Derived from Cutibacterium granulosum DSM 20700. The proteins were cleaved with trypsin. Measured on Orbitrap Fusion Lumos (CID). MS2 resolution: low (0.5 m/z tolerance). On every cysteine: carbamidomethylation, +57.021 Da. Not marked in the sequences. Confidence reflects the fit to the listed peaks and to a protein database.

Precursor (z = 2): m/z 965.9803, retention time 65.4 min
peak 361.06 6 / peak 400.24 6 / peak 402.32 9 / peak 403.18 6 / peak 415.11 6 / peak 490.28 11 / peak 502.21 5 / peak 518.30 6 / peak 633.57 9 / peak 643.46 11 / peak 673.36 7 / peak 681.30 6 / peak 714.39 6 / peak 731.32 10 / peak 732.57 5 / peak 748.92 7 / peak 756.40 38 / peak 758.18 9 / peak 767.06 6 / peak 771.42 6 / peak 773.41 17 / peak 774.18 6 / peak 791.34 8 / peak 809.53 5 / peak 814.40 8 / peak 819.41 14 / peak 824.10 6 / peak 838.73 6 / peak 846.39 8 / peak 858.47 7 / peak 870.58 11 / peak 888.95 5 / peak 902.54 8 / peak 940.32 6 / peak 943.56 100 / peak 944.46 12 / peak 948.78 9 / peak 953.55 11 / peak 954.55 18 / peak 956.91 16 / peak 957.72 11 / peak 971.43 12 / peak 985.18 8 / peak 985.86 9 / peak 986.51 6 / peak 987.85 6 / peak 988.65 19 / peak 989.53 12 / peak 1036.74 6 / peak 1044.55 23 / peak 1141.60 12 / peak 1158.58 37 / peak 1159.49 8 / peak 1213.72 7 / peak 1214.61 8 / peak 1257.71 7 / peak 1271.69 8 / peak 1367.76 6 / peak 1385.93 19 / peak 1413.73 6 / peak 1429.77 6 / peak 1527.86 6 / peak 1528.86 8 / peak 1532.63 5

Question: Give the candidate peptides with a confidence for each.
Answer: GVELFNLNTPDQLEDAR
How sure: confident
Lower-ranked matches: none close

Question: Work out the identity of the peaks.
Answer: y3 (361.06), y4 (490.28), y6 (731.32), y7 (846.39), y8 (943.56), y9 (1044.55), y10 (1158.58), y11 (1271.69), y12 (1385.93), y13 (1532.63), y13^2 (767.06), b7 (773.41), b9 (988.65), y6-17 (714.39), y10-17 (1141.60), y12-18 (1367.76), b6-17 (643.46), b7-17 (756.40), b8-17 (870.58), b9-17 (971.43), a5 (518.30), a13 (1413.73), precursor-18^2 (956.91), y8 M+1 (944.46), b9 M+1 (989.53), y10 M+1 (1159.49)

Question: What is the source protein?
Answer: [acyl-carrier-protein] S-malonyltransferase (H641_00819, U1GNR2), residues 283 to 299 (other genes whose proteins hold it: 2).

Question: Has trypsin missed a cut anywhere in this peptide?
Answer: No missed sites.